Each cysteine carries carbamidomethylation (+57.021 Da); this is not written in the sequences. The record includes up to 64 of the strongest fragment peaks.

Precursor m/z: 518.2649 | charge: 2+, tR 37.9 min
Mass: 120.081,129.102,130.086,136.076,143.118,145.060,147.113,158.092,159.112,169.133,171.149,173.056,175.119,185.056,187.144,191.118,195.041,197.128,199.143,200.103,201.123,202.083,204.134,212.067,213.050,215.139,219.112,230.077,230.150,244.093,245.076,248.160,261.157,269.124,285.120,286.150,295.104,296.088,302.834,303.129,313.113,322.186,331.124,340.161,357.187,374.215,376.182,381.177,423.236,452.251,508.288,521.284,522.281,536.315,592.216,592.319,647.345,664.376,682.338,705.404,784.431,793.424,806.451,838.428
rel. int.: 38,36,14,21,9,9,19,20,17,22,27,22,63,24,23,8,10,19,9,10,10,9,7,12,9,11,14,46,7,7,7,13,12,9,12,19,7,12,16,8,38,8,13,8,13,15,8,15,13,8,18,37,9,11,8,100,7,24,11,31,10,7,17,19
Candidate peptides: {"DNTIAFAQR": "high"}
Modifications: none
Chemical formula: C44H70N14O15
Calculated mass: 1034.5145 Da
Mass error: +0.7 ppm
Explained intensity: 51%
Protein: DUF2526 family protein (PMI0165, B4EUA3)
Species: Proteus mirabilis
Precursor neutral mass: 1034.515 Da
Residues the ladder does not order: D1-N2, A7-Q8
Peak assignments: [(120.08, "imm(F)"), (158.09, "y1-NH3+"), (175.12, "y1+"), (187.14, "internal TI-CO"), (191.12, "internal AF-CO"), (197.13, "internal TI-H2O"), (200.10, "internal AQ"), (202.08, "a2+"), (212.07, "b2-H2O+"), (213.05, "b2-NH3+"), (215.14, "internal TI"), (219.11, "internal AF"), (230.08, "b2+"), (286.15, "y2-NH3+"), (303.13, "a3+"), (313.11, "b3-H2O+"), (331.12, "b3+"), (357.19, "y3-NH3+"), (374.22, "y3+"), (521.28, "y4+"), (592.32, "y5+"), (705.40, "y6+"), (806.45, "y7+")]

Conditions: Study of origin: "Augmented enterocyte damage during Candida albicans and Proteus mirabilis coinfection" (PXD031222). Species in the dataset: Candida albicans and Proteus mirabilis HI4320. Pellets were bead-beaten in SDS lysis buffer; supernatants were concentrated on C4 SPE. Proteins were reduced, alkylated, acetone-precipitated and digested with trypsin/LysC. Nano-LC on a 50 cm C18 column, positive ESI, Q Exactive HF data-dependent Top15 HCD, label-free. Experimental condition: strain: HI4320; medium: KBM cell culture medium; treatment: none (unconditioned medium); time: 5 h. The protease here was trypsin. Analysis was carried out on Q Exactive HF.